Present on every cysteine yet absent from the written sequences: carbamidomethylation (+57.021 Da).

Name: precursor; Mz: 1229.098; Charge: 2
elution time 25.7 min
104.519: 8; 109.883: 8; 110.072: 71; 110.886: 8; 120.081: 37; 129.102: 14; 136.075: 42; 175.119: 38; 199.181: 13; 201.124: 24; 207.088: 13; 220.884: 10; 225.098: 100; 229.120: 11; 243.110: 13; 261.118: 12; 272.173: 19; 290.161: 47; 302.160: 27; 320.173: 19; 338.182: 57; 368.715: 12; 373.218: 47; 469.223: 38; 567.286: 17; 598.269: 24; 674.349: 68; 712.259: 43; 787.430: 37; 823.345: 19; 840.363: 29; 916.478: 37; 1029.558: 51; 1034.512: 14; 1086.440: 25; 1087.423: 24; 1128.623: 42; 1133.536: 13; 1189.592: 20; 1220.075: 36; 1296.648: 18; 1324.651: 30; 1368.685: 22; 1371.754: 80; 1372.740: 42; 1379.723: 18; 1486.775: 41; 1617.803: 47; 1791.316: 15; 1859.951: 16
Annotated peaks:
Imm-H	110.072
y1	175.119
int. SI	201.124
b2-H2O	207.088
b2	225.098
int. NQ	243.110
y2	272.173
b3-H2O	320.173
b3	338.182
y3	373.218
b4	469.223
b5	598.269
y6	674.349
y7	787.430
b7-NH3	823.345
b7	840.363
y8	916.478
y9	1029.558
b9	1086.440
y10	1128.623
b21-NH3++	1133.536
prec-H2O++	1220.075
y13	1371.754
y14	1486.775
y15	1617.803
y17	1859.951
Peptide: HSIMENQMDGSVVLEITAETPR
Confidence: 90%
Modified residues: none
Monoisotopic mass: 2456.1676 Da
Protein: Lipoprotein, putative (VC_2298, Q9KPR8)
Position in protein: 130-151
Taxon: Vibrio cholerae
Observed mass: 2456.181 Da

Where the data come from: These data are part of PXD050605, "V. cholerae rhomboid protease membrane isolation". In terms of species, the sample is from Vibrio cholerae O1 biovar El Tor str. N16961. Experimental condition: strain: N16961; material: membrane fraction; fraction: gel band 10. Digestion enzyme: trypsin. Instrument = Orbitrap Fusion Lumos.